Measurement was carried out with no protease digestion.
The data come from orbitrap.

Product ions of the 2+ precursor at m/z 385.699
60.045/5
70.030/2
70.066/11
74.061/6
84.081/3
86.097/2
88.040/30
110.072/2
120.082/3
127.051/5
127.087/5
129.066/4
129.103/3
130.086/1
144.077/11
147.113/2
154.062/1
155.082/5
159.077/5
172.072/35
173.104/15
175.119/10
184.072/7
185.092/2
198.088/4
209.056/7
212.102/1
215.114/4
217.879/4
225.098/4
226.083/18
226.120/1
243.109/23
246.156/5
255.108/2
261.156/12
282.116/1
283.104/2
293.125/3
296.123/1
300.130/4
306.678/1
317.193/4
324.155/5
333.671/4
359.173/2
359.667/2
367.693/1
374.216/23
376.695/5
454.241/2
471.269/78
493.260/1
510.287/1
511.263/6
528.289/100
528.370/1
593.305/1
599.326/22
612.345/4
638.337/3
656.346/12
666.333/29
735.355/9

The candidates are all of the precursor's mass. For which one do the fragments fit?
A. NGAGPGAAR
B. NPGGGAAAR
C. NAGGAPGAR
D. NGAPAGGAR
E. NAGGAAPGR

A, which is NGAGPGAAR. Looking at matched b and y ions, we get 11 for A, 5 for B, 7 for C, 7 for D and 6 for E.

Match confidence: firm, 99%
Assignments: 70.066 (Imm-P) | 127.087 (internal GP-CO) | 129.066 (internal GA) | 144.077 (a2) | 154.062 (b2-H2O) | 155.082 (internal GP) | 172.072 (b2) | 175.119 (y1) | 212.102 (internal GPG) | 215.114 (a3) | 225.098 (b3-H2O) | 226.083 (b3-NH3) | 226.120 (internal AGP) | 243.109 (b3) | 246.156 (y2) | 282.116 (b4-H2O) | 283.104 (b4-NH3) | 300.130 (b4) | 317.193 (y3) | 374.216 (y4) | 376.695 (precursor-H2O^2+) | 454.241 (y5-NH3) | 471.269 (y5) | 511.263 (y6-NH3) | 528.289 (y6) | 599.326 (y7) | 656.346 (y8)